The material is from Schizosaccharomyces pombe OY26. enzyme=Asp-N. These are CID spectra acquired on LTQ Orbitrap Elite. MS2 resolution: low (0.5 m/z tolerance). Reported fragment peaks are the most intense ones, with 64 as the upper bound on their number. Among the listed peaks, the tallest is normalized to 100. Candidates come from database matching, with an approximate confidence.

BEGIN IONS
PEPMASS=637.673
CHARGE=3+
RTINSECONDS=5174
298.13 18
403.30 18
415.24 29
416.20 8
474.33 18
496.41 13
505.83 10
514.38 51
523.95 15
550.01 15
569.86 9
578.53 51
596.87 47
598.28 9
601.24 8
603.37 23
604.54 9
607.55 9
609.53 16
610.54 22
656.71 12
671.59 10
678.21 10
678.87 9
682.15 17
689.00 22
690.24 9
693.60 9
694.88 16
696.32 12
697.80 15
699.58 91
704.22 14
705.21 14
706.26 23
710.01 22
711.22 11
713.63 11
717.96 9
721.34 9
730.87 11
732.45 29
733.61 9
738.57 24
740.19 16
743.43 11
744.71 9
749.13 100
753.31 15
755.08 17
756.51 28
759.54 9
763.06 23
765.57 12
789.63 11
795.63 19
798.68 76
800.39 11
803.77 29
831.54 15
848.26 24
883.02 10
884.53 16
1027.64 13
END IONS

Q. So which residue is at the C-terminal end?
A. Glutamine, written Q.

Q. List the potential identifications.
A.
1. DTVVVIEGAPVVEEAKQQ [99%]

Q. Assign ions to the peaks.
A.
403.30 y3 +KQQ
474.33 y4 +A
603.37 y5 +E
732.45 y6 +E
831.54 y7 +V
1027.64 y9 +PV
550.01 y10^2 +A
578.53 y11^2 +G
699.58 y13^2 +IE
749.13 y14^2 +V
798.68 y15^2 +V
848.26 y16^2 +V
415.24 b4
756.51 b7 +VIE
884.53 b9 +GA
755.08 b15^2
883.02 b17^2 +KQ
514.38 b5 or y9^2
416.20 b4 iso1
604.54 y5 iso1
733.61 y6 iso1